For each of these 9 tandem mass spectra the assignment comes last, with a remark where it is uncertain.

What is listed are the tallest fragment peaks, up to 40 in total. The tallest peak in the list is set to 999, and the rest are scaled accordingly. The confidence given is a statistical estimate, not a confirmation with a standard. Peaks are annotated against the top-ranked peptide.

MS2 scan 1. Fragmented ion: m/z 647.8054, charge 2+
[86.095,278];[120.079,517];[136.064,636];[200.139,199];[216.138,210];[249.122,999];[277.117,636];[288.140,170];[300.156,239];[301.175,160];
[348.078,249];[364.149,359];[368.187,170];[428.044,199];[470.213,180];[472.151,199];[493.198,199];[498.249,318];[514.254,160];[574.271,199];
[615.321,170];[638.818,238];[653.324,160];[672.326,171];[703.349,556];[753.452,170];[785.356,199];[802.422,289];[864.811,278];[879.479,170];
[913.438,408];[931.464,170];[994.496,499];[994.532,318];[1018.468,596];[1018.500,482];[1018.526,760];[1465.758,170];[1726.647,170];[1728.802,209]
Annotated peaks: 703.35: y5+, 802.42: y6+ +V, 931.46: y7+ +E, 1018.50: y8+ +S, 574.27: y9++ +E, 277.12: b2+ +FE, 364.15: b3+ +S, 493.20: b4+ +E, 216.14: y2-H2O+, 913.44: y7-H2O+, 249.12: a2+, 470.21: int. Y[Phospho]IL, 472.15: int. EVY[Phospho], 86.10: imm. L/I, 120.08: imm. F
Assignment: FESEVY[Phospho]ILSK
Confidence: 0.90
Other contenders: FESEVYILS[Phospho]K 0.10

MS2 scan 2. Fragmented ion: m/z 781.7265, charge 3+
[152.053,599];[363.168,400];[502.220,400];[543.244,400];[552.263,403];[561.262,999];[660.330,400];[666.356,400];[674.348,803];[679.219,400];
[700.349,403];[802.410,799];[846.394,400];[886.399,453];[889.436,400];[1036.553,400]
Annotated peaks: 561.26: y5+, 674.35: y6+ +L, 802.41: y7+ +Q, 889.44: y8+ +S, 660.33: b7+, 543.24: y5-H2O+, 363.17: int. FSQ
Assignment: AGVDGLFFLGSGGEFSQLGAEER
Confidence: 0.60
Other contenders: anything else 0.40

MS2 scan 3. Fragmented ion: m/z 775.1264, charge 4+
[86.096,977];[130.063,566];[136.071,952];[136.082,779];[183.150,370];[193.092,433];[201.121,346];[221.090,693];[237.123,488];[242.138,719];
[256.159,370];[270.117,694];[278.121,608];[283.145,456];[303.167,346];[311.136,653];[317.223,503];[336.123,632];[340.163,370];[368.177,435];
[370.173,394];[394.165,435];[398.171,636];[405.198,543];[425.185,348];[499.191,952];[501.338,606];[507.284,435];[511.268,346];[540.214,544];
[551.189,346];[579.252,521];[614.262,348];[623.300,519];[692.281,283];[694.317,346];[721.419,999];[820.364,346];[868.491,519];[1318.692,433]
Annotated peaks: 317.22: y3+ +AVK, 501.34: y5+ +LA, 721.42: y7+ +GY, 868.49: y8+ +F, 1318.69: y11+ +WTY, 221.09: b2+ +YG, 499.19: b4+ +YD, 579.25: int. QWTY, 86.10: imm. L/I
Assignment: YGYDISGPATNAQEAIQWTYFGYLAAVK
Confidence: 0.90

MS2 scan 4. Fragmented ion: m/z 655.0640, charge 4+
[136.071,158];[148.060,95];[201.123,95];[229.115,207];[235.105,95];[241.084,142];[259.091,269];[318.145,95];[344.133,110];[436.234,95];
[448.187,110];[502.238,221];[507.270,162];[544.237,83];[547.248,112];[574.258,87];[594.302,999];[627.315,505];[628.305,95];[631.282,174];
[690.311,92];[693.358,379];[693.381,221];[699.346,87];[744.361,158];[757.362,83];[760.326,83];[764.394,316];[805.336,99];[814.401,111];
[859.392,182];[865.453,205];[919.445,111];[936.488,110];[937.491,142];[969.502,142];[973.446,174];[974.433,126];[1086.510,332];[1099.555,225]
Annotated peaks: 436.23: y3+ +NFR, 507.27: y4+ +A, 594.30: y5+ +S, 693.36: y6+ +V, 764.39: y7+ +A, 865.45: y8+ +T, 936.49: y9+ +A, 1099.56: y10+ +Y, 229.12: b2+ +VE, 502.24: b4+ +C[Carbamidomethyl]L, 631.28: b5+ +E, 744.36: b6+ +L, 859.39: b7+ +D, 973.45: b8+ +N, 1086.51: b9+ +L, 919.45: y9-NH3+, 627.32: y12-H2O++, 757.36: y14-H2O++, 814.40: y15-NH3++, 201.12: a2+
Assignment: VEC[Carbamidomethyl]LELDNLMETAYATAVSANFR
Confidence: 0.99

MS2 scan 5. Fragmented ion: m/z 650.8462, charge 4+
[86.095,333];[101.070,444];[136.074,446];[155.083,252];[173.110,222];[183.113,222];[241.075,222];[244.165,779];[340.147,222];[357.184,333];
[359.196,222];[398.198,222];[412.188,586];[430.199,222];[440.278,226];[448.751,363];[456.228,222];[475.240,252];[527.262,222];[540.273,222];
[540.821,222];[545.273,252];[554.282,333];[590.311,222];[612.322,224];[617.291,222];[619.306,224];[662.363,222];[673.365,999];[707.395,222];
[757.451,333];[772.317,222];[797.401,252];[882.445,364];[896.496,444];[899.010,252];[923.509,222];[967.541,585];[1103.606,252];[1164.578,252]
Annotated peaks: 244.17: y2+ +PK, 359.20: y3+ +D, 673.37: y6+ +SNL, 1164.58: y10+, 896.50: b9+, 448.75: b9++, 967.54: b10+ +A, 540.82: b11++ +L, 662.36: b13++ +DQ, 155.08: b2-H2O+, 412.19: int. PEGQ, 430.20: int. SNLD, 86.10: imm. L/I, 101.07: imm. Q, 136.07: imm. Y
Assignment: ATLKPEGQAALDQLYSQLSNLDPK
Confidence: 0.60
Other contenders: anything else 0.40

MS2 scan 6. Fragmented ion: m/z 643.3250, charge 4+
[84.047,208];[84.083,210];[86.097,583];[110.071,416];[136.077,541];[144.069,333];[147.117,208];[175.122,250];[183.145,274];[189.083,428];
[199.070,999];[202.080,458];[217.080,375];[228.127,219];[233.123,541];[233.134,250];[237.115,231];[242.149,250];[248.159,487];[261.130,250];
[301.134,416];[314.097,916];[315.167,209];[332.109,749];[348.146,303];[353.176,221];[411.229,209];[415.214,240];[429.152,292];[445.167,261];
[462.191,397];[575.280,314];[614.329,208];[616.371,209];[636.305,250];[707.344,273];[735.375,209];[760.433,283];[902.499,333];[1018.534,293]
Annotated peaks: 248.16: y2+ +TK, 411.23: y3+ +Y, 760.43: y6+ +VLH, 902.50: y8+ +AA, 217.08: b2+ +DT, 332.11: b3+ +D, 199.07: b2-H2O+, 314.10: b3-H2O+, 189.08: a2+, 202.08: int. SN, 242.15: int. AAV, 315.17: int. SNI, 575.28: int. PYSNI, 86.10: imm. L/I, 110.07: imm. H, 136.08: imm. Y
Assignment: DTDVPYSNIVALNEHAAVLHYTK
Confidence: 0.90

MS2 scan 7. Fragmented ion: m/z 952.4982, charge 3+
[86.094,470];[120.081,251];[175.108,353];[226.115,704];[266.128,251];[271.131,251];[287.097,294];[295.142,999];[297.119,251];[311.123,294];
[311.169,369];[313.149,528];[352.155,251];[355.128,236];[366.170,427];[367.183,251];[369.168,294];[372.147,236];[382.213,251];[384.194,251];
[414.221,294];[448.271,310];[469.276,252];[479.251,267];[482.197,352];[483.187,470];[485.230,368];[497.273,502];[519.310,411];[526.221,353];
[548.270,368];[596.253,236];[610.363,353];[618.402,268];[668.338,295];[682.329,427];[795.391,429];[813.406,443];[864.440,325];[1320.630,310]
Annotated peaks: 448.27: y4+, 519.31: y5+ +A, 864.44: y8+ +MDV, 1320.63: y14+, 813.41: b8+, 482.20: b5-H2O+, 596.25: b6-NH3+, 795.39: b8-H2O+, 287.10: int. GGGD, 313.15: int. PQS, 372.15: int. AQGD, 86.09: imm. L/I
Assignment: QAQGDISIPQSALIIGGGDVAMDVASTLK
Confidence: 0.60
Other contenders: anything else 0.40

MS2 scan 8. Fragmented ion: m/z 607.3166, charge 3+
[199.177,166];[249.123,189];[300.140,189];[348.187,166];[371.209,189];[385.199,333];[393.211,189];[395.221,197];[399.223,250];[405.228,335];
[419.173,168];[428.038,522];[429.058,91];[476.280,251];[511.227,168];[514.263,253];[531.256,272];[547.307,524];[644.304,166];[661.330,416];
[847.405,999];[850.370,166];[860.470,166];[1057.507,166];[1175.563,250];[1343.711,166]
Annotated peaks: 405.23: y3+ +MVR, 547.31: y5+ +AA, 847.41: y8+ +GEN, 1175.56: y12+, 399.22: b4+, 1057.51: y11-NH3+
Assignment: LDAVVFTGGIGENAAMVR
Confidence: 0.90

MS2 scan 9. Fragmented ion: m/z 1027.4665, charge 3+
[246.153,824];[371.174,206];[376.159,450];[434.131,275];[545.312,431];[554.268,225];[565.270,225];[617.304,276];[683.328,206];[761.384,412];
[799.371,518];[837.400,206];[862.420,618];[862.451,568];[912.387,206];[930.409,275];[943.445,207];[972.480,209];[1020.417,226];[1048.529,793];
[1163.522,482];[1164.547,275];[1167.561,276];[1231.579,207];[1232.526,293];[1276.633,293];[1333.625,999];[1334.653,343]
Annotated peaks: 246.15: y2+ +AR, 545.31: y5+ +IAD, 761.38: y7+ +TD, 862.42: y8+ +T, 1163.52: y10+ +DW, 1276.63: y11+ +L, 1333.63: y12+ +G, 799.37: b8+, 930.41: b9+ +M, 1232.53: y23-H2O++, 912.39: b9-H2O+, 434.13: int. TGC[Carbamidomethyl]D
Assignment: GGGQWLEAMAETGC[Carbamidomethyl]DALGLDWTTDIADAR
Confidence: 0.90

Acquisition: Sample species: Escherichia coli. The peptides come from proteins digested with trypsin. Spectra were acquired on TripleTOF 5600.